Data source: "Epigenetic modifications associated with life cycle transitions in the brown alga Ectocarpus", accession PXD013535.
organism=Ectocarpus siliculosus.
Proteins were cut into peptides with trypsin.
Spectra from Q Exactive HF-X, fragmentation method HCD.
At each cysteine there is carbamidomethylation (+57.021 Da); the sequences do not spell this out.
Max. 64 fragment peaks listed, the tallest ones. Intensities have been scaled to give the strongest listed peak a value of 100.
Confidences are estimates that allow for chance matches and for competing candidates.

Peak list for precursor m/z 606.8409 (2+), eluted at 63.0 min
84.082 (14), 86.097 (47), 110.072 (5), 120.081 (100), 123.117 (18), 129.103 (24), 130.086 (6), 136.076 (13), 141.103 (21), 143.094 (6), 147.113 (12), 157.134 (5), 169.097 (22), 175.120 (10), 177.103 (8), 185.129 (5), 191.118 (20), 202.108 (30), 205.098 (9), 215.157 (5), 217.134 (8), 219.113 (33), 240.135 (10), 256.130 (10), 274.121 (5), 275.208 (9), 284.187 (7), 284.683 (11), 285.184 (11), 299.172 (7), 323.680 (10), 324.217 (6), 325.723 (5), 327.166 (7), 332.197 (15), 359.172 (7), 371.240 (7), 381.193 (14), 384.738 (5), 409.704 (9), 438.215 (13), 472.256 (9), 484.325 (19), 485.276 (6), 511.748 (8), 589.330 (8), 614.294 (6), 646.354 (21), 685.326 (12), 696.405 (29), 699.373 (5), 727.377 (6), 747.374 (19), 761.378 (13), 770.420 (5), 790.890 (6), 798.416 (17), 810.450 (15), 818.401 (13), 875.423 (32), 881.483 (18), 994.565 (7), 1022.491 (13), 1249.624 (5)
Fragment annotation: L/I immonium = 86.097, F immonium = 120.081, y1 = 175.120, a2 = 191.118, b2 = 219.113, internal-LAN = 299.172, b3 = 332.197, y3 = 371.240, y4 = 484.325, y6 = 696.405, y7 = 810.450, y8 = 881.483, y9 = 994.565
Best hit: AFLANPDLPVR
Probability: 99%
Modified residues: none
Calculated monoisotopic mass: 1211.6663 Da
Backbone bonds with an ion: 7 of 10
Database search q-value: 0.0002
Neutral mass: 1211.667 Da
Residues the ladder does not order: A1-F2, P6-D7, P9-V10